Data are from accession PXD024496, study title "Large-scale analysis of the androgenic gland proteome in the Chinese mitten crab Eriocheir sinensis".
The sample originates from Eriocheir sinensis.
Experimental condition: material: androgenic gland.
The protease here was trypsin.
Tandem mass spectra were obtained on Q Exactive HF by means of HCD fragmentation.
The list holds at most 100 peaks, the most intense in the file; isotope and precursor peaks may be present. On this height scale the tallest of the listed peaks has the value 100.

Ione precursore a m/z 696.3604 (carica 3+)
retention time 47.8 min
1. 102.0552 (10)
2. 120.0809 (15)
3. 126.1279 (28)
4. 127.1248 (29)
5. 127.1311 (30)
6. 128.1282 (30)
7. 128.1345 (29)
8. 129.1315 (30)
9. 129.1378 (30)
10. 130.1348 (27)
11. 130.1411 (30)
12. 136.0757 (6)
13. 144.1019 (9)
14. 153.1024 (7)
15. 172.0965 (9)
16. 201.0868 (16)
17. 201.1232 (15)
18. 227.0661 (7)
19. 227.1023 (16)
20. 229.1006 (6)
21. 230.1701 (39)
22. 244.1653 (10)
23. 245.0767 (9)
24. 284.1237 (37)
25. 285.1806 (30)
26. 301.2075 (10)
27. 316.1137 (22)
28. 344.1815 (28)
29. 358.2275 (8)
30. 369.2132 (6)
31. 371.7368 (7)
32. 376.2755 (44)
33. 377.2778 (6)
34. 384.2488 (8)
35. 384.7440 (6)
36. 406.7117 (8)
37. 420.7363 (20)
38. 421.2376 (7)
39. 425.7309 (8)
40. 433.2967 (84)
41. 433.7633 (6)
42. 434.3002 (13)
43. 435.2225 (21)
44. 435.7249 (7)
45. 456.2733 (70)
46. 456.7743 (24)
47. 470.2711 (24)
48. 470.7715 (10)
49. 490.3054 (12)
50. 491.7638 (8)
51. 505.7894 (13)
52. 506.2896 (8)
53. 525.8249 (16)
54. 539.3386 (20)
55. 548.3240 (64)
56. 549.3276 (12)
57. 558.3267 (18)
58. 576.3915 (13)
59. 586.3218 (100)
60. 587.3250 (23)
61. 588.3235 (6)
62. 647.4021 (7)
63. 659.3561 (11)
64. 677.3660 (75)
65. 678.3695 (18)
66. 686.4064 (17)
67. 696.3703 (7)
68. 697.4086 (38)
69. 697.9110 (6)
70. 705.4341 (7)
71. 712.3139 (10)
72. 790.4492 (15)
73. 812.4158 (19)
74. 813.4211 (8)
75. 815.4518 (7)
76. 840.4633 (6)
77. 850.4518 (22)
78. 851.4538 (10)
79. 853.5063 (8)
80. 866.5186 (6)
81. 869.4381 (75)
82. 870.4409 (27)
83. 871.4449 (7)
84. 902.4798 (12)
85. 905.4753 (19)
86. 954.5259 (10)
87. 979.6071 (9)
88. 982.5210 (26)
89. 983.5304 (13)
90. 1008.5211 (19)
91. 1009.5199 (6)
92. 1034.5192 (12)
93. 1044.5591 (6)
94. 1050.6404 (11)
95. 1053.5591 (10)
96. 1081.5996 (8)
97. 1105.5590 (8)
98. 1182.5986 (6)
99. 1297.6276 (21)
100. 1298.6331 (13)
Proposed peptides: {"(+229.16)-AGPMPEGLAEDIEN(+0.98)GK(+229.16)": 0.99}
Modifications: a TMT 6/10/11-plex tag on the N-terminus, deamidation on N14 and a TMT 6/10/11-plex tag on K16; Formula: C84[13C]8H149N19[15N]2O31S; Matched intensity: 64%; Bonds covered: 13 of 15; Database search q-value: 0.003; Protein match: Elongation factor 2 (EF2, I0CF14); Residues: 592-607; Measured neutral mass: 2086.059 Da; Residues the ladder does not order: P3-M4, P5-E6
Labelled peaks:
m/z 376.2755: y1
m/z 433.2967: y2
m/z 548.3240: y3
m/z 677.3660: y4
m/z 790.4492: y5
m/z 905.4753: y6
m/z 1034.5192: y7
m/z 1105.5590: y8
m/z 301.2075: b1
m/z 358.2275: b2
m/z 586.3218: b4
m/z 812.4158: b6
m/z 869.4381: b7
m/z 982.5210: b8
m/z 1053.5591: b9
m/z 1182.5986: b10
m/z 1297.6276: b11
m/z 659.3561: y4-H2O
m/z 558.3267: a4
m/z 954.5259: a8
m/z 201.0868: int(AE)
m/z 227.0661: int(ED-H2O)
m/z 227.1023: int(PE)
m/z 229.1006: int(PM)
m/z 245.0767: int(ED)
m/z 284.1237: int(PEG)
m/z 316.1137: int(AED)
m/z 102.0552: imm E
m/z 230.1701: tag ion
m/z 126.1279: reporter
m/z 127.1248: reporter
m/z 127.1311: reporter
m/z 128.1282: reporter
m/z 128.1345: reporter
m/z 129.1315: reporter
m/z 129.1378: reporter
m/z 130.1348: reporter
m/z 130.1411: reporter
m/z 377.2778: y1 iso1
m/z 434.3002: y2 iso1
m/z 549.3276: y3 iso1
m/z 587.3250: b4 iso1
m/z 588.3235: b4 iso2
m/z 678.3695: y4 iso1
m/z 813.4211: b6 iso1
m/z 870.4409: b7 iso1
m/z 871.4449: b7 iso2
m/z 983.5304: b8 iso1
m/z 1298.6331: b11 iso1